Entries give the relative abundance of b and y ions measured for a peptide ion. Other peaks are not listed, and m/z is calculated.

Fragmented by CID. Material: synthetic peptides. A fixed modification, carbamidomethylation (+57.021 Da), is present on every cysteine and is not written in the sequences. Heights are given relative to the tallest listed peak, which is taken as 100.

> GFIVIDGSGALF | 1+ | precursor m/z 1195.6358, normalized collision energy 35
350.207; 0.1 (y3)
407.229; 0.3 (y4)
417.250; 5.7 (b4)
494.261; 1.2 (y5)
530.334; 8.0 (b5)
551.282; 5.4 (y6)
645.361; 2.7 (b6)
666.309; 41.7 (y7)
702.382; 5.6 (b7)
779.393; 43.2 (y8)
789.414; 8.7 (b8)
846.436; 5.5 (b9)
878.462; 20.3 (y9)
917.473; 69.6 (b10)
991.546; 4.8 (y10)
1030.557; 100.0 (b11)
1138.614; 0.1 (y11)

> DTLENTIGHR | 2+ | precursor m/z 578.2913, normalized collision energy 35
175.119; 9.1 (y1)
217.082; 10.5 (b2)
312.178; 70.7 (y2)
330.166; 16.2 (b3)
349.191; 4.5 (y6++)
369.199; 100.0 (y3)
413.712; 4.3 (y7++)
459.209; 72.4 (b4)
470.254; 55.8 (y8++)
482.283; 35.4 (y4)
520.778; 57.5 (y9++)
583.331; 11.6 (y5)
674.299; 9.7 (b6)
697.374; 81.8 (y6)
787.383; 8.1 (b7)
826.417; 61.9 (y7)
844.405; 2.2 (b8)
939.501; 12.1 (y8)
981.464; 11.5 (b9)

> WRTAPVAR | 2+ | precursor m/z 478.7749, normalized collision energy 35
175.119; 35.6 (y1)
221.642; 0.9 (y4++)
246.156; 2.9 (y2)
257.161; 0.5 (y5++)
258.140; 1.2 (b4++)
306.666; 9.1 (b5++)
343.188; 25.4 (b2)
345.224; 1.6 (y3)
356.200; 6.0 (b6++)
385.735; 11.6 (y7++)
391.719; 4.2 (b7++)
442.277; 25.5 (y4)
444.235; 8.4 (b3)
513.314; 24.4 (y5)
515.273; 12.9 (b4)
612.325; 2.1 (b5)
614.362; 100.0 (y6)
711.394; 48.4 (b6)
770.463; 0.3 (y7)
782.431; 58.8 (b7)

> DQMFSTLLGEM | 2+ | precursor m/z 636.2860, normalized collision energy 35
244.093; 9.8 (b2)
279.101; 4.1 (y2)
336.122; 37.1 (y3)
375.133; 19.5 (b3)
449.206; 55.6 (y4)
522.202; 57.9 (b4)
562.291; 45.4 (y5)
609.234; 62.4 (b5)
663.338; 56.1 (y6)
710.281; 20.7 (b6)
750.370; 78.6 (y7)
823.365; 48.3 (b7)
897.439; 22.2 (y8)
936.450; 100.0 (b8)
993.471; 9.3 (b9)
1028.479; 2.8 (y9)
1122.514; 62.7 (b10)
1156.538; 0.1 (y10)

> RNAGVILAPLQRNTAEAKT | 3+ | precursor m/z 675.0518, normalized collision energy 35
200.109; 1.5 (b4++)
248.160; 1.6 (y2)
271.151; 0.1 (b2)
306.185; 0.6 (b6++)
319.198; 2.7 (y3)
342.188; 0.1 (b3)
362.727; 2.9 (b7++)
398.245; 1.2 (b8++)
399.210; 0.6 (b4)
446.772; 0.4 (b9++)
448.240; 0.9 (y4)
498.278; 3.1 (b5)
503.314; 0.4 (b10++)
509.767; 0.6 (y9++)
519.277; 0.7 (y5)
566.309; 0.7 (y10++)
567.343; 0.4 (b11++)
611.362; 11.3 (b6)
614.836; 4.1 (y11++)
620.325; 2.1 (y6)
645.394; 4.1 (b12++)
650.354; 1.9 (y12++)
702.415; 2.0 (b13++)
706.896; 0.7 (y13++)
724.446; 5.4 (b7)
734.368; 0.8 (y7)
752.939; 5.5 (b14++)
763.438; 0.5 (y14++)
788.458; 13.6 (b15++)
795.484; 14.7 (b8)
841.483; 0.8 (y16++)
852.979; 88.6 (b16++)
888.497; 100.0 (b17++)
890.469; 3.7 (y8)
892.536; 0.8 (b9)
934.023; 1.7 (y18++)
952.545; 12.8 (b18++)
1005.620; 0.5 (b10)
1018.528; 0.8 (y9)
1131.612; 0.5 (y10)
1133.679; 0.3 (b11)
1228.664; 3.2 (y11)
1289.780; 0.1 (b12)
1299.702; 0.5 (y12)
1412.786; 0.1 (y13)
1525.870; 0.1 (y14)

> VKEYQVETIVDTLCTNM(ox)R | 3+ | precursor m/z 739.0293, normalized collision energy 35
218.602; 0.3 (y3++)
228.171; 0.8 (b2)
322.154; 3.3 (y2)
349.141; 7.1 (y5++)
357.213; 2.0 (b3)
374.205; 0.2 (b6++)
405.683; 3.3 (y6++)
436.197; 17.7 (y3)
456.207; 6.3 (y7++)
489.251; 1.5 (b8++)
513.721; 6.4 (y8++)
520.277; 3.6 (b4)
537.245; 42.6 (y4)
545.793; 11.3 (b9++)
563.255; 8.6 (y9++)
595.327; 10.3 (b10++)
619.797; 2.4 (y10++)
648.335; 11.7 (b5)
652.840; 15.9 (b11++)
670.321; 3.5 (y11++)
697.276; 100.0 (y5)
703.364; 54.1 (b12++)
747.404; 6.5 (b6)
759.906; 16.4 (b13++)
784.376; 3.3 (y13++)
810.360; 14.6 (y6)
839.921; 14.0 (b14++)
848.406; 1.5 (y14++)
876.446; 6.1 (b7)
890.445; 9.3 (b15++)
911.407; 11.3 (y7)
929.937; 1.2 (y15++)
947.467; 5.6 (b16++)
977.494; 6.6 (b8)
994.459; 1.4 (y16++)
1020.984; 7.0 (b17++)
1026.434; 24.8 (y8)
1058.506; 1.0 (y17++)
1090.578; 14.4 (b9)
1125.503; 7.4 (y9)
1189.646; 7.9 (b10)
1238.587; 0.6 (y10)
1304.673; 4.0 (b11)
1339.634; 0.5 (y11)
1405.721; 1.5 (b12)
1518.805; 1.2 (b13)
1567.745; 0.1 (y13)

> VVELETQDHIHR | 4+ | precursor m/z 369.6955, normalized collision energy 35
142.425; 0.1 (y3+++)
175.119; 2.6 (y1)
188.112; 0.3 (y4+++)
199.144; 23.9 (b2)
213.135; 4.7 (y3++)
226.454; 0.5 (y5+++)
269.140; 3.8 (y6+++)
281.664; 4.4 (y4++)
302.823; 14.9 (y7+++)
312.178; 2.9 (y2)
328.187; 7.3 (b3)
339.178; 7.6 (y5++)
345.837; 1.0 (y8+++)
383.532; 1.9 (y9+++)
403.207; 13.6 (y6++)
425.262; 0.8 (y3)
426.546; 8.9 (y10+++)
441.271; 13.5 (b4)
453.731; 100.0 (y7++)
459.569; 7.5 (y11+++)
518.252; 6.4 (y8++)
526.256; 0.3 (b9++)
562.321; 0.6 (y4)
570.313; 5.3 (b5)
574.794; 1.7 (y9++)
639.315; 0.2 (y10++)
651.328; 0.1 (b11++)
671.361; 0.4 (b6)
677.348; 0.3 (y5)
799.420; 0.1 (b7)
805.406; 0.1 (y6)

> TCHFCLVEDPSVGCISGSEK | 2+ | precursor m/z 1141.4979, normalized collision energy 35
363.187; 0.1 (y3)
399.145; 1.4 (b3)
420.209; 0.8 (y4)
507.241; 2.9 (y5)
512.242; 0.1 (y10++)
546.213; 3.5 (b4)
618.282; 0.2 (y12++)
620.325; 1.1 (y6)
706.244; 4.9 (b5)
723.313; 0.2 (b12++)
732.338; 0.1 (y14++)
751.824; 0.1 (b13++)
780.356; 1.6 (y7)
819.328; 11.3 (b6)
831.839; 0.2 (b14++)
837.377; 13.5 (y8)
868.895; 0.3 (y16++)
888.381; 0.4 (b15++)
918.396; 21.0 (b7)
936.445; 2.6 (y9)
942.429; 0.8 (y17++)
960.408; 0.6 (b17++)
1010.959; 16.3 (y18++)
1023.478; 2.0 (y10)
1047.439; 16.9 (b8)
1068.445; 2.3 (b19++)
1090.974; 2.1 (y19++)
1120.530; 100.0 (y11)
1162.466; 59.9 (b9)
1235.557; 17.2 (y12)
1259.518; 0.9 (b10)
1346.550; 5.5 (b11)
1364.600; 21.0 (y13)
1445.619; 7.6 (b12)
1463.668; 12.9 (y14)
1502.640; 1.5 (b13)
1576.752; 5.7 (y15)
1662.671; 1.0 (b14)
1736.783; 7.7 (y16)
1775.755; 4.0 (b15)
1862.787; 0.9 (b16)
1883.851; 4.6 (y17)
1919.808; 0.6 (b17)